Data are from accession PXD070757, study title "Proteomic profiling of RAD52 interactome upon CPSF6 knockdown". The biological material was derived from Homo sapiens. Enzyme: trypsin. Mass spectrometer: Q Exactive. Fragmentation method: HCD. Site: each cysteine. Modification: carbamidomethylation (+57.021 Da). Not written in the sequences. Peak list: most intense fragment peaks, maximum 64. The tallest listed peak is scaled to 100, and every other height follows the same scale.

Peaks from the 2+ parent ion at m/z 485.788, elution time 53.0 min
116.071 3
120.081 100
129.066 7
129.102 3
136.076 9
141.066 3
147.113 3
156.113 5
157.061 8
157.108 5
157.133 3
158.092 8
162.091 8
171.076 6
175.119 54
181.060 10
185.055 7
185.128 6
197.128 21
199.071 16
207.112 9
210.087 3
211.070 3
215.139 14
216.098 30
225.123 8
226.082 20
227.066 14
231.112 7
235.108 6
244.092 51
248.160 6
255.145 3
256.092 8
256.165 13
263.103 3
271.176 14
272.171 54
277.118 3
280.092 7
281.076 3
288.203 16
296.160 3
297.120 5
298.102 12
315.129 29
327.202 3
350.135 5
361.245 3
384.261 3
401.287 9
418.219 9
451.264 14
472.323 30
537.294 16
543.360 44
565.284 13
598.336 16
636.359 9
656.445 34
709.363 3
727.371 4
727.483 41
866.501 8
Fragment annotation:
ion	m/z
y1 +R	175.119
y2 +L	288.203
y3 +L	401.287
y4 +A	472.323
y5 +A	543.360
y6 +L	656.445
y7 +A	727.483
b2 +NE	244.092
b3 +A	315.129
y1-18	157.108
y1-17	158.092
y2-17	271.176
y3-17	384.261
b2-18	226.082
b2-17	227.066
b3-18	297.120
b3-17	298.102
a2	216.098
internal AL-28	157.133
internal AL	185.128
internal ALA	256.165
internal ALAA	327.202
Peptide: NEALAALLR, probability 99%
Modified residues: none | Matched intensity: 50% | Bond coverage: 7 of 8 | Taxon: Homo sapiens | Observed mass: 969.561 Da